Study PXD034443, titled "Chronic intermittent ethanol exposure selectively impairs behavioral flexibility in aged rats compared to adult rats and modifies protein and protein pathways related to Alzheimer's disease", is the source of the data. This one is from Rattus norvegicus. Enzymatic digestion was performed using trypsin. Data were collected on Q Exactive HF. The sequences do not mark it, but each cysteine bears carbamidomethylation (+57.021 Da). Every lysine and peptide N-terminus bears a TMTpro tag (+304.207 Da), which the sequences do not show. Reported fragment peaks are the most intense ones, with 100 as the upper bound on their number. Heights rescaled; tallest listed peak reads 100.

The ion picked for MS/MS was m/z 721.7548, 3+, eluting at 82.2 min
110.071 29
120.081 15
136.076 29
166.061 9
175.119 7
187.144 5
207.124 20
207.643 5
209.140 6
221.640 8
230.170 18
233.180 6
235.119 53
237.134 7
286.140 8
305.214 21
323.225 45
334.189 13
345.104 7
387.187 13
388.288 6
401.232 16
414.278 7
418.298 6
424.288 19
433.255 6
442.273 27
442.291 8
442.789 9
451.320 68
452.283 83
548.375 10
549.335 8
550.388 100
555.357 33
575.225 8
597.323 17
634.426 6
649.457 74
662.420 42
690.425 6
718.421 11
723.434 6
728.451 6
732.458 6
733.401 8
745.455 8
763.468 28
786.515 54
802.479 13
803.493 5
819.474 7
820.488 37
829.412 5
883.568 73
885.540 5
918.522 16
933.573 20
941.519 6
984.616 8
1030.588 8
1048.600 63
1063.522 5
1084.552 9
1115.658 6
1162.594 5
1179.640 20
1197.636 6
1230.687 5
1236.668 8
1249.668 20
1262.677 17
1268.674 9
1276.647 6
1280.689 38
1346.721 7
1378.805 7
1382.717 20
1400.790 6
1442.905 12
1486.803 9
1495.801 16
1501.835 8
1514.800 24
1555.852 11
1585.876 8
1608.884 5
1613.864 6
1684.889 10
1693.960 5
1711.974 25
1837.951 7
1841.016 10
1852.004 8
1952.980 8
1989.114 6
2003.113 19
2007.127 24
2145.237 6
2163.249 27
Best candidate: FPLTGLDMTPHVVK (very strong)
Modifications: only the fixed ones
Share of listed intensity explained: 66%
Bond coverage: 13 of 13
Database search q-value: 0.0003
Precursor neutral mass: 2162.243 Da
Residues whose order the peaks leave open: none
Explained peaks: immonium H (110.071); immonium F (120.081); internal-PH-CO (207.124); internal-HV-CO (209.140); internal-PH (235.119); internal-HV (237.134); internal-GLD (286.140); cleaved tag (305.214); internal-PHV (334.189); internal-TGLD (387.187); a1 (424.288); internal-PHVV (433.255); y5++ (442.291); y5++ 13C (442.789); y1 (451.320); b1 (452.283); b2 (549.335); y2 (550.388); internal-PLTGLD (597.323); a3 (634.426); y3 (649.457); b3 (662.420); b4-H2O (745.455); b4 (763.468); y4 (786.515); b5-H2O (802.479); b5 (820.488); y5 (883.568); b6 (933.573); y6 (984.616); b7-H2O (1030.588); b7 (1048.600); y7 (1115.658); b8 (1179.640); y8 (1230.687); b9-H2O (1262.677); b9 (1280.689); y10 (1400.790); a11 (1486.803); y11 (1501.835); b11 (1514.800); a12 (1585.876); b12 (1613.864); y13-H2O (1693.960); y13 (1711.974); precursor (2163.249)